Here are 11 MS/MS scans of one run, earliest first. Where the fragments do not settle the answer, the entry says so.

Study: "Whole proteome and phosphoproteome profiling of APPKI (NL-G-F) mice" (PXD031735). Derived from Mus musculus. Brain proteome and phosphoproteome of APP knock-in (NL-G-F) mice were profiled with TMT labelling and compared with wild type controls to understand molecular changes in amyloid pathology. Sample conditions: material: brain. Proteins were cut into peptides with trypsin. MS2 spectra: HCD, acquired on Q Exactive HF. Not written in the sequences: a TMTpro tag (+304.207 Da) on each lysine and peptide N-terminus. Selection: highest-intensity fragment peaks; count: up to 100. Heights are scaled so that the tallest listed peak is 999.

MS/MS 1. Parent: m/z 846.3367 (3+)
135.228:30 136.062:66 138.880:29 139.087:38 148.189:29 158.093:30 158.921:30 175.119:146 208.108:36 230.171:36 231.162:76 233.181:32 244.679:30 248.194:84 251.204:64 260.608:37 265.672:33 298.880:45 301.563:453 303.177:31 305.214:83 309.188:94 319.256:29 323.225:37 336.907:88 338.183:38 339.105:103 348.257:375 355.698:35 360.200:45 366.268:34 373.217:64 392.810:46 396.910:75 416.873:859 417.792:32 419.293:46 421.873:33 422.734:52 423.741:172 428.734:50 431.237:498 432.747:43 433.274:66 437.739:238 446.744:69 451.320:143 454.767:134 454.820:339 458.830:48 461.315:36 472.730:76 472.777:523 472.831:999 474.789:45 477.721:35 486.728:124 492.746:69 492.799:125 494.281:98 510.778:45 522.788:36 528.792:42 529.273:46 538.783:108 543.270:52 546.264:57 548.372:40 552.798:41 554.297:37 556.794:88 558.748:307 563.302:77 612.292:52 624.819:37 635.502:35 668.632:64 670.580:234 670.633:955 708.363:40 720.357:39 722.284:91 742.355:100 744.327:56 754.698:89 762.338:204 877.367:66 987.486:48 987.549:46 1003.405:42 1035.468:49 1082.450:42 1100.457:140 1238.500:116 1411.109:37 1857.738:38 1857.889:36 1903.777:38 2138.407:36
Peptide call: RS[+79.9663]SQELSS[+79.9663]PGS[+79.9663]DSEDAGGAR - tentative, 55%; alternatively RS[+79.9663]SQELS[+79.9663]SPGS[+79.9663]DSEDAGGAR - speculative, 20%; alternatively RSS[+79.9663]QELSS[+79.9663]PGS[+79.9663]DSEDAGGAR - speculative, 15%; alternatively RSS[+79.9663]QELS[+79.9663]SPGS[+79.9663]DSEDAGGAR - speculative, 5%
The site of the modification is ambiguous.
Ions assigned for the leading candidate: 431.24 is y(5), 437.74 is b(5)-H3PO4++, 762.34 is y(8), 175.12 is y(1), 1100.46 is y(12)-H3PO4, 486.73 is b(5)++, 494.28 is b(6)-H3PO4++, 309.19 is b(3)-H3PO4++, 305.21 is whole tag, 231.16 is b(1)++, 877.37 is y(9), 373.22 is b(4)-H3PO4++, 546.26 is y(6), 744.33 is y(8)-H2O, 543.27 is b(6)++, 987.55 is b(6)-H3PO4, 360.20 is y(4), 1003.41 is y(11)-H3PO4, 461.32 is b(1), 477.72 is b(5)-H2O++, 265.67 is b(2)-H3PO4++, 303.18 is y(3), 158.09 is y(1)-NH3

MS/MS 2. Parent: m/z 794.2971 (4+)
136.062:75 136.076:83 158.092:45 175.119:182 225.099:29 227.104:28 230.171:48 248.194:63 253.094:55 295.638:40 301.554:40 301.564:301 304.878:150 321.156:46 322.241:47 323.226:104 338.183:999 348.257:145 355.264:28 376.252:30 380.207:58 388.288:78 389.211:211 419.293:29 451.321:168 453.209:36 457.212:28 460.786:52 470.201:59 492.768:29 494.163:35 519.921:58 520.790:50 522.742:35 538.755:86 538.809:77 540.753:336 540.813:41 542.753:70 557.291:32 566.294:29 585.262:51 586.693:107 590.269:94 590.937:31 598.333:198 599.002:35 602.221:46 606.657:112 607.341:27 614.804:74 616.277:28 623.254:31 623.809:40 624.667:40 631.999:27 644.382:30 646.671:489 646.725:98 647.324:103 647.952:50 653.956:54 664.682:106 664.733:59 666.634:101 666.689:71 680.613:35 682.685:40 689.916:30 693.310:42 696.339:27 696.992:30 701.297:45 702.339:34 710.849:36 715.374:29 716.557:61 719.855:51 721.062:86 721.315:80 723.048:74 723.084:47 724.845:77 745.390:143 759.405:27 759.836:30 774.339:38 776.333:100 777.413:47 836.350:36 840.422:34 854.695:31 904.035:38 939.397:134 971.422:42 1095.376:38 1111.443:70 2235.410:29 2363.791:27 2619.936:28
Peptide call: RNSDRS[+79.9663]EDGY[+79.9663]HS[+79.9663]DGDYGEHDYR - good, 85%; alternatively RNS[+79.9663]DRSEDGY[+79.9663]HS[+79.9663]DGDYGEHDYR - speculative, 10%
The site of the modification is ambiguous.
Ions assigned for the leading candidate: 338.18 is y(2), 389.21 is b(4)++, 175.12 is y(1), 939.40 is y(7), 776.33 is y(6), 590.27 is y(4), 136.08 is immonium Y, 1111.44 is y(9), 470.20 is y(7)++, 380.21 is b(4)-H2O++, 777.41 is b(4), 321.16 is y(2)-NH3, 158.09 is y(1)-NH3, 295.64 is y(4)++, 623.81 is b(8)-H3PO4++, 453.21 is y(3), 644.38 is b(3)-H2O, 566.29 is b(7)-H3PO4++, 759.41 is b(4)-H2O

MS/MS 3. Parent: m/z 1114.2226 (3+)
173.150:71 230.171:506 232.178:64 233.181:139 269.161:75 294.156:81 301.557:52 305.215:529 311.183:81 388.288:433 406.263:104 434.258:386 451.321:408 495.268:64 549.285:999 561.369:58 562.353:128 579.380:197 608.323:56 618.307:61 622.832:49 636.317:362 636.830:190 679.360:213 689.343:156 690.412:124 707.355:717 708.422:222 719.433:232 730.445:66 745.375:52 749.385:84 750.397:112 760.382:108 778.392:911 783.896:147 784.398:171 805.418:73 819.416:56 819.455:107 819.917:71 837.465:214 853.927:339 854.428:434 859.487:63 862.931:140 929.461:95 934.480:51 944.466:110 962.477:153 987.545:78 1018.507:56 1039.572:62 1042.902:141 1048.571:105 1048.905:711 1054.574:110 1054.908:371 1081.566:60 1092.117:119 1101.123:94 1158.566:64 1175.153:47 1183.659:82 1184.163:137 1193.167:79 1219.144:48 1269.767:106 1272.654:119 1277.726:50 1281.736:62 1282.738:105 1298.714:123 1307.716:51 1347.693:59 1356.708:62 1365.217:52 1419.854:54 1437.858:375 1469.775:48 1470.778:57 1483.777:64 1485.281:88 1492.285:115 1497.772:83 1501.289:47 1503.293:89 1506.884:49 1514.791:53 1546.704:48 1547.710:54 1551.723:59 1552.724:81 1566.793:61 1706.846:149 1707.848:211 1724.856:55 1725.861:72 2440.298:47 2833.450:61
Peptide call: EN[+0.9840]SAAPS[+79.9663]PGRPQS[+79.9663]ASPAKEEQK picked at isotope +1 - good, 90%
Ions assigned: 549.29 is b(2), 778.39 is b(5), 707.36 is b(4), 305.22 is whole tag, 451.32 is y(1), 434.26 is b(1), 1437.86 is y(7), 636.32 is b(3), 719.43 is y(7)++, 708.42 is y(3), 837.47 is y(4), 679.36 is a(4), 579.38 is y(2), 689.34 is b(4)-H2O, 562.35 is y(2)-NH3, 690.41 is y(3)-H2O, 750.40 is a(5), 944.47 is b(7)-H3PO4, 760.38 is b(5)-H2O, 819.46 is y(4)-H2O, 1269.77 is y(5), 406.26 is a(1), 311.18 is int PGR, 987.55 is int PAKEEQ, 730.45 is int PAKE, 859.49 is int PAKEE, 618.31 is b(3)-H2O, 561.37 is y(2)-H2O, 608.32 is a(3), 1419.85 is y(7)-H2O, 1506.88 is y(8)-H2O

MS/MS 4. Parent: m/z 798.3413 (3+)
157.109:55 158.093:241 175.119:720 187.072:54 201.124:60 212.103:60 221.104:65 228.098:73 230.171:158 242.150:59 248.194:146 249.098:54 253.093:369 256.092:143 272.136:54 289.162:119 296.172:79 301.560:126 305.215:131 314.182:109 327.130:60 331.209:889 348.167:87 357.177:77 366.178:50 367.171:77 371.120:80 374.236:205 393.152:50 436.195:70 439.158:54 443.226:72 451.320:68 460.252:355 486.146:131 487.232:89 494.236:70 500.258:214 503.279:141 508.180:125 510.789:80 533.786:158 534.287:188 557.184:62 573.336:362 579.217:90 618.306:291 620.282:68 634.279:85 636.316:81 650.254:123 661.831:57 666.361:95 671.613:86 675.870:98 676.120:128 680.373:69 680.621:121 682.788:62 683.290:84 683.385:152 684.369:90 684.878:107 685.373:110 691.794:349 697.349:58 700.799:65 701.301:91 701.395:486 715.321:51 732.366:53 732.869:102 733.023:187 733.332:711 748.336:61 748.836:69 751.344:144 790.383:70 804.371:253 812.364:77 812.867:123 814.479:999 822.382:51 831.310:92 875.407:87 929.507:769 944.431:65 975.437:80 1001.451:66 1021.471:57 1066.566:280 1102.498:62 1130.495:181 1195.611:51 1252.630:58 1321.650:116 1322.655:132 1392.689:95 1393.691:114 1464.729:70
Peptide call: S[+79.9663]EDDAAS[+79.9663]GEHDIQIEGVR picked at isotope +1 - firm, 99%
Ions assigned: 814.48 is y(7), 331.21 is y(3), 929.51 is y(8), 175.12 is y(1), 733.33 is b(4)-H3PO4, 701.40 is y(6), 253.09 is int HD, 573.34 is y(5), 460.25 is y(4), 618.31 is b(3)-H3PO4, 1066.57 is y(9), 804.37 is b(5)-H3PO4, 158.09 is y(1)-NH3, 534.29 is y(9)++ iso1, 533.79 is y(9)++, 683.39 is y(6)-H2O, 503.28 is b(2)-H3PO4, 1322.66 is y(12)-H3PO4 iso1, 305.22 is whole tag, 1321.65 is y(12)-H3PO4, 1393.69 is y(13)-H3PO4 iso1, 685.37 is y(6)-NH3 iso1, 314.18 is y(3)-NH3, 732.87 is y(14)-H3PO4++ iso1, 1392.69 is y(13)-H3PO4, 831.31 is b(4), 684.37 is y(6)-NH3, 875.41 is b(6)-H3PO4, 357.18 is int DIQ, 443.23 is y(4)-NH3, 494.24 is int HDIQ, 242.15 is int IQ, 1252.63 is y(11), 157.11 is y(1)-H2O, 187.07 is int DA, 439.16 is int GEHD, 732.37 is y(14)-H3PO4++, 1195.61 is y(10), 366.18 is int HDI

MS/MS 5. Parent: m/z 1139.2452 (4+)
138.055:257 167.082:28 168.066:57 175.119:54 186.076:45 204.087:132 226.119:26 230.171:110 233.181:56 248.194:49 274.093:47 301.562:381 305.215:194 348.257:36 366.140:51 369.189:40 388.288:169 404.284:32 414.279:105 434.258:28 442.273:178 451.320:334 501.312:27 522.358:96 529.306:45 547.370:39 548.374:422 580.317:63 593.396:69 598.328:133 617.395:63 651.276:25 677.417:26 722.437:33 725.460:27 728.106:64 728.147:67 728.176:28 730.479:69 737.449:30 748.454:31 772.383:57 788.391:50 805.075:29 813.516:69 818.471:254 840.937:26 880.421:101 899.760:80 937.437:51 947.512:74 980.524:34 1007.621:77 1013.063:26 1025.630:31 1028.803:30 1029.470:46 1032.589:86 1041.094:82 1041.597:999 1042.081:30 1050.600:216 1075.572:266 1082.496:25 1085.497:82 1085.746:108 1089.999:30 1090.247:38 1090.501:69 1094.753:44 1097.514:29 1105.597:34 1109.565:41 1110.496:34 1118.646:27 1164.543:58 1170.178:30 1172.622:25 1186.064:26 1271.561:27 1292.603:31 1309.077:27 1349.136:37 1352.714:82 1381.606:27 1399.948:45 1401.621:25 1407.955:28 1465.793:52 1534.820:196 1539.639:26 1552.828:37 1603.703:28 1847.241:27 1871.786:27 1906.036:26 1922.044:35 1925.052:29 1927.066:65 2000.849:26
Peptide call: HSS[+79.9663]PHQS[+79.9663]EDEEEPRDGPLGEDSERYDEEEEAAK picked at isotope +2 - good, 85%
Ions assigned: 451.32 is y(1), 305.22 is whole tag, 442.27 is b(1), 598.33 is b(3)-H3PO4, 414.28 is a(1), 880.42 is y(12)++, 522.36 is y(2), 593.40 is y(3), 1164.54 is y(18)++, 772.38 is y(10)++, 529.31 is b(2), 1109.57 is y(7), 980.52 is y(6), 722.44 is y(4), 1871.79 is y(29)-NH3++, 501.31 is a(2)

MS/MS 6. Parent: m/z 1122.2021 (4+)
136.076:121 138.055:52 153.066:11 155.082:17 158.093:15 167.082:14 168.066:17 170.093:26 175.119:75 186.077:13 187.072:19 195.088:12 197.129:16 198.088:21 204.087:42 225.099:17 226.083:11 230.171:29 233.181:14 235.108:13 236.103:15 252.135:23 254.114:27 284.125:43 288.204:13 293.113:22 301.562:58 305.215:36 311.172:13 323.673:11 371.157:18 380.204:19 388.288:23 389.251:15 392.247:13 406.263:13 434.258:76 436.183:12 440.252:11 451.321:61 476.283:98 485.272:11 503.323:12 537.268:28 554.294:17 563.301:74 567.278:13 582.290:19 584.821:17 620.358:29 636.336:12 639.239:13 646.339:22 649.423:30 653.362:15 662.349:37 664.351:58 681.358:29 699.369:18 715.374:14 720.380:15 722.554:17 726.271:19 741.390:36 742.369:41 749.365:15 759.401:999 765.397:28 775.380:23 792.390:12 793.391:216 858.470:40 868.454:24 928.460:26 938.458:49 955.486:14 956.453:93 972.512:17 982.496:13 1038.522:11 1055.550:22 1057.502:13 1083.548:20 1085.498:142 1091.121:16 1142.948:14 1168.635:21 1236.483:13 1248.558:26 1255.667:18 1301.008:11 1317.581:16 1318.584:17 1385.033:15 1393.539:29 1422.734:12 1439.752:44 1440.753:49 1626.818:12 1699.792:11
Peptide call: EETEYEYSGSEEEDDSHGEEGEPS[+79.9663]S[+79.9663]IM[+15.9949]NVPGESTLR picked at isotope +1 - speculative, 15%; alternatively EETEYEYS[+79.9663]GSEEEDDSHGEEGEPSS[+79.9663]IM[+15.9949]NVPGESTLR picked at isotope +1 - speculative, 10%; alternatively EETEYEYS[+79.9663]GSEEEDDSHGEEGEPS[+79.9663]SIM[+15.9949]NVPGESTLR picked at isotope +1 - speculative, 10%; alternatively EETEYEYSGSEEEDDS[+79.9663]HGEEGEPSS[+79.9663]IM[+15.9949]NVPGESTLR picked at isotope +1 - speculative, 10%
The site of the modification is ambiguous.
Ions assigned for the leading candidate: 759.40 is y(7), 793.39 is b(4), 1085.50 is b(6), 136.08 is immonium Y, 476.28 is y(4), 956.45 is b(5), 434.26 is b(1), 175.12 is y(1), 563.30 is b(2), 664.35 is b(3), 284.13 is int GEP, 742.37 is y(7)-NH3, 858.47 is y(8), 662.35 is y(6), 305.22 is whole tag, 741.39 is y(7)-H2O, 765.40 is a(4), 1248.56 is b(7), 928.46 is a(5), 775.38 is b(4)-H2O, 293.11 is int EY, 1055.55 is y(10)-CH4SO, 646.34 is b(3)-H2O, 1168.64 is y(11)-CH4SO, 380.20 is y(7)++, 187.07 is int GE, 371.16 is int PGES, 972.51 is y(9), 225.10 is int SH, 155.08 is int PG, 1318.58 is b(8)-H2O iso1, 197.13 is int VP, 1317.58 is b(8)-H2O, 389.25 is y(3), 158.09 is y(1)-NH3, 955.49 is y(9)-NH3, 1142.95 is y(20)-NH3++, 288.20 is y(2), 1057.50 is a(6), 406.26 is a(1), 311.17 is int NVP, 195.09 is int HG, 1301.01 is y(23)-H2O++

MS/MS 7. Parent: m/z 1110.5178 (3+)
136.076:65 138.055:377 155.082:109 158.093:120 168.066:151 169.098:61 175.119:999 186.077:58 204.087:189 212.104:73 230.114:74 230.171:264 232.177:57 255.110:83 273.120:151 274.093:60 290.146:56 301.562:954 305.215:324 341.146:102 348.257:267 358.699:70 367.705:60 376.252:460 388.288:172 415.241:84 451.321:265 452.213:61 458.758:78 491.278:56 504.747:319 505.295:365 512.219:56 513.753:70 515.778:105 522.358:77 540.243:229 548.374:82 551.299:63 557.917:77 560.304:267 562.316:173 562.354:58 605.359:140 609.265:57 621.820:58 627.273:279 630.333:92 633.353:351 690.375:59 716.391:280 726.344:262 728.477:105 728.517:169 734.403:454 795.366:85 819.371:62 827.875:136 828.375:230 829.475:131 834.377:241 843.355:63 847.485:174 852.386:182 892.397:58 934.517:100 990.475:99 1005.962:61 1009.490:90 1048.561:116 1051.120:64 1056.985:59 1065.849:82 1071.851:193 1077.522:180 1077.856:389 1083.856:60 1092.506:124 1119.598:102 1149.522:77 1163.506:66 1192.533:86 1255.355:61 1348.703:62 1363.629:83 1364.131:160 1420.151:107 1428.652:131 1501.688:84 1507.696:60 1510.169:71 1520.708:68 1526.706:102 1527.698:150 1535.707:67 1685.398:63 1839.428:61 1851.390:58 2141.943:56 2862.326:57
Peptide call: AEGATLSNATGAVESTSQAGDRGS[+79.9663]VSSYDR picked at isotope +1 - good, 95%
Ions assigned: 175.12 is y(1), 376.25 is b(1), 734.40 is b(5), 1077.86 is precursor-H3PO4+++ iso1, 505.30 is b(2), 633.35 is b(4), 305.22 is whole tag, 504.75 is y(9)-H3PO4++, 716.39 is b(5)-H2O, 627.27 is y(5), 348.26 is a(1), 726.34 is y(6), 828.38 is y(16)-H3PO4++ iso1, 540.24 is y(4), 852.39 is y(8)-H3PO4, 1077.52 is precursor-H3PO4+++, 847.49 is b(6), 562.32 is b(3), 1364.13 is y(28)-H3PO4++ iso1, 273.12 is y(2)-NH3, 605.36 is a(4), 827.88 is y(16)-H3PO4++, 829.48 is b(6)-H2O, 158.09 is y(1)-NH3, 1048.56 is b(8), 1119.60 is b(9), 934.52 is b(7), 1192.53 is y(24)-H3PO4++, 795.37 is y(7)-H3PO4, 1363.63 is y(28)-H3PO4++, 230.11 is int GAT, 212.10 is int GAT-H2O, 136.08 is immonium Y, 1348.70 is b(12), 1005.96 is y(20)-H3PO4++, 892.40 is y(17)-H3PO4++, 609.27 is y(5)-H2O, 290.15 is y(2)

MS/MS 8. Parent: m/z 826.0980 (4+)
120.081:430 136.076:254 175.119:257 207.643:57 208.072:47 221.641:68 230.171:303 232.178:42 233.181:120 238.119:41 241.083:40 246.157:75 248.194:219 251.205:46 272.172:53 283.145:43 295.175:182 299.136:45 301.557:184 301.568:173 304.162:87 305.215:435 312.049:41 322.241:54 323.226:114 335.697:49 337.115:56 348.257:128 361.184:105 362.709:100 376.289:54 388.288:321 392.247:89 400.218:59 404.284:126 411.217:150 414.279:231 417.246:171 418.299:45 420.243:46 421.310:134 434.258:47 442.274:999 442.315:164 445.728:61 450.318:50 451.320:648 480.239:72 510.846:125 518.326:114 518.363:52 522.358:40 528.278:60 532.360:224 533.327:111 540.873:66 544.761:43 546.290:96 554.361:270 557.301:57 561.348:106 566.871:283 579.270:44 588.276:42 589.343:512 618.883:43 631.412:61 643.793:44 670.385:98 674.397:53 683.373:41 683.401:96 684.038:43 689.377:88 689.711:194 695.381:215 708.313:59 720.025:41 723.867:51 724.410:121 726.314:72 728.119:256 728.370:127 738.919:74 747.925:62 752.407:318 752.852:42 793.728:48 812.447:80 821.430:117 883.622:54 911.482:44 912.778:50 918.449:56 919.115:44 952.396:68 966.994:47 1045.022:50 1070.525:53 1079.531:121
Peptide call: HFYS[+79.9663]S[+79.9663]S[+79.9663]ES[+79.9663]EEEEESHKK - firm, 98%
Ions assigned: 442.27 is b(1), 451.32 is y(1), 589.34 is b(2), 305.22 is whole tag, 120.08 is immonium F, 752.41 is b(3), 554.36 is y(4)++, 136.08 is immonium Y, 414.28 is a(1), 295.18 is b(2)++, 442.32 is y(2)++, 411.22 is b(4)-H3PO4++, 510.85 is y(3)++, 724.41 is a(3), 821.43 is b(4)-H3PO4, 561.35 is a(2), 683.40 is y(6)++, 812.45 is y(8)++, 738.92 is y(7)-H2O++, 221.64 is b(1)++, 747.93 is y(7)++, 883.62 is y(2), 674.40 is y(6)-H2O++, 911.48 is y(10)-H3PO4++, 618.88 is y(5)++

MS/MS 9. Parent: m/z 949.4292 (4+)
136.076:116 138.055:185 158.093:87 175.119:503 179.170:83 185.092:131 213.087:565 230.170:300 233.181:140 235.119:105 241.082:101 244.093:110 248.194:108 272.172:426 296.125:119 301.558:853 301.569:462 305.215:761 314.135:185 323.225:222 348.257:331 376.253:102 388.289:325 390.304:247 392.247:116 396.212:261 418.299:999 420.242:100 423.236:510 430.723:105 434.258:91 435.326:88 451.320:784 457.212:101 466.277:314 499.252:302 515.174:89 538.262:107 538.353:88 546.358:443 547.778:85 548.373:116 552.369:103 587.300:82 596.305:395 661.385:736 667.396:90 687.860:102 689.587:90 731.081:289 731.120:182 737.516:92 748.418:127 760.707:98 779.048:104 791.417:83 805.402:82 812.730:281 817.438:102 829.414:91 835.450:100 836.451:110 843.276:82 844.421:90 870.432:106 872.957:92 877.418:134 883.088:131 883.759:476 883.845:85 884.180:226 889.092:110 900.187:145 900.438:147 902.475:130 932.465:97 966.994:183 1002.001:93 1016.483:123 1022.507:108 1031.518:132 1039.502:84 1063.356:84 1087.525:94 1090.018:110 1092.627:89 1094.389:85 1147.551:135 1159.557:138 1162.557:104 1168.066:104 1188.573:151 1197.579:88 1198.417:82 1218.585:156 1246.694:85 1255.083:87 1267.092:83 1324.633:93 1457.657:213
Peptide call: LQDSSDPDTGSEEEVSSRLS[+79.9663]PPHS[+79.9663]PRDFTR picked at isotope +2 - tentative, 55%; alternatively LQDSSDPDTGSEEEVS[+79.9663]SRLSPPHS[+79.9663]PRDFTR picked at isotope +2 - speculative, 10%; alternatively LQDSSDPDTGS[+79.9663]EEEVSSRLSPPHS[+79.9663]PRDFTR picked at isotope +2 - speculative, 10%; alternatively LQDSSDPDTGSEEEVSS[+79.9663]RLSPPHS[+79.9663]PRDFTR picked at isotope +2 - speculative, 10%
The site of the modification is ambiguous.
Ions assigned for the leading candidate: 418.30 is b(1), 305.22 is whole tag, 661.39 is b(3), 423.24 is y(3), 175.12 is y(1), 546.36 is b(2), 596.31 is y(10)-H3PO4++, 499.25 is y(8)-H3PO4++, 396.21 is y(6)++, 390.30 is a(1), 314.14 is int PDT, 748.42 is b(4), 296.13 is int PDT-H2O, 836.45 is b(5) iso1, 538.26 is y(4), 430.72 is y(7)-H3PO4++, 1162.56 is b(8), 817.44 is b(5)-H2O, 835.45 is b(5), 932.47 is b(6)-H2O, 158.09 is y(1)-NH3, 547.78 is y(9)-H3PO4++, 791.42 is y(6)

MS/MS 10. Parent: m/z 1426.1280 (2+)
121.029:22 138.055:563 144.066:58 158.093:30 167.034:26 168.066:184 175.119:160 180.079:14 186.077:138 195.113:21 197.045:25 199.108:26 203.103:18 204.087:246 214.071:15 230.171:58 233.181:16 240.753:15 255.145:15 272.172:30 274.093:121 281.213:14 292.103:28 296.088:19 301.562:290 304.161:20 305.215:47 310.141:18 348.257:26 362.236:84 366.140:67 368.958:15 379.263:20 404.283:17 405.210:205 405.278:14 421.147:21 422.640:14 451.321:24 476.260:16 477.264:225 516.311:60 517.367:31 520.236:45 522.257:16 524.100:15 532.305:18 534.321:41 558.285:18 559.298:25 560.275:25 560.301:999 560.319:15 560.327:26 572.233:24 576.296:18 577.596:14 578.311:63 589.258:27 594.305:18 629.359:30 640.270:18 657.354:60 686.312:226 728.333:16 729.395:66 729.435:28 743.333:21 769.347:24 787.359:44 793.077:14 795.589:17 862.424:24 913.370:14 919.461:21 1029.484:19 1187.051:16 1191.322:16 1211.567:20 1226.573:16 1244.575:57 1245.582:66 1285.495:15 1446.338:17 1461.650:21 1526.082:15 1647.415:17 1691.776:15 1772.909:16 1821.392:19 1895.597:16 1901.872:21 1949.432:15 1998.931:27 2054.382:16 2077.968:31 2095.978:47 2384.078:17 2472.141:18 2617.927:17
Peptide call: GDT[+79.9663]PPPETITDTNLETPS[+79.9663]DTER picked at isotope +1 - tentative, 45%; alternatively GDTPPPETIT[+79.9663]DTNLETPS[+79.9663]DTER picked at isotope +1 - speculative, 15%; alternatively GDTPPPET[+79.9663]ITDTNLETPS[+79.9663]DTER picked at isotope +1 - speculative, 15%
The site of the modification is ambiguous.
Ions assigned for the leading candidate: 560.30 is b(3)-H3PO4, 686.31 is y(6)-H3PO4, 477.26 is b(2), 405.21 is y(3), 175.12 is y(1), 362.24 is b(1), 1245.58 is y(11)-H3PO4 iso1, 657.35 is b(4)-H3PO4, 1244.58 is y(11)-H3PO4, 305.22 is whole tag, 520.24 is y(4), 787.36 is y(7)-H3PO4, 158.09 is y(1)-NH3, 589.26 is y(5)-H3PO4, 304.16 is y(2), 1029.48 is y(9)-H3PO4, 640.27 is b(3)-H2O, 522.26 is int PPPET

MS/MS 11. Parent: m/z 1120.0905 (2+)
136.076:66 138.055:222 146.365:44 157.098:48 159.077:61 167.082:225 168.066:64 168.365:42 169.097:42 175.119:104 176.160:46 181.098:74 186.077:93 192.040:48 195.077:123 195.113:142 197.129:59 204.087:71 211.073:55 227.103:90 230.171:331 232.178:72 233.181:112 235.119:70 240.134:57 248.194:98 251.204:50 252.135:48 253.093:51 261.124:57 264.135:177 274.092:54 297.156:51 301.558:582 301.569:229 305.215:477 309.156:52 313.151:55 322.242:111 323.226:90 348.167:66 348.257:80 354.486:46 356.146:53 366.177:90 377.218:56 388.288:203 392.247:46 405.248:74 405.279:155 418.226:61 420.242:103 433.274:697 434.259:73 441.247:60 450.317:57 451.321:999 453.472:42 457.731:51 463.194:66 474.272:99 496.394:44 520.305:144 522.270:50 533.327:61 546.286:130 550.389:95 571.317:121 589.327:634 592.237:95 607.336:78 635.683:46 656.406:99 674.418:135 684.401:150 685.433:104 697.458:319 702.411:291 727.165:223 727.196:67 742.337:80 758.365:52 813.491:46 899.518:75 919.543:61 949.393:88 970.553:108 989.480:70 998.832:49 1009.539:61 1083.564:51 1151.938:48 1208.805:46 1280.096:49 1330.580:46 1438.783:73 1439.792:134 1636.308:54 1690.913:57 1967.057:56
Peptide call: QSS[+79.9663]LPGTGGVASDFVK picked at isotope +1 - good, 90%
Ions assigned: 451.32 is y(1), 433.27 is b(1), 589.33 is b(3)-H3PO4, 305.22 is whole tag, 697.46 is y(3), 702.41 is b(4)-H3PO4, 405.28 is a(1), 520.31 is b(2), 1439.79 is y(12) iso1, 970.55 is y(6), 550.39 is y(2), 899.52 is y(5), 1438.78 is y(12), 313.15 is int PGTG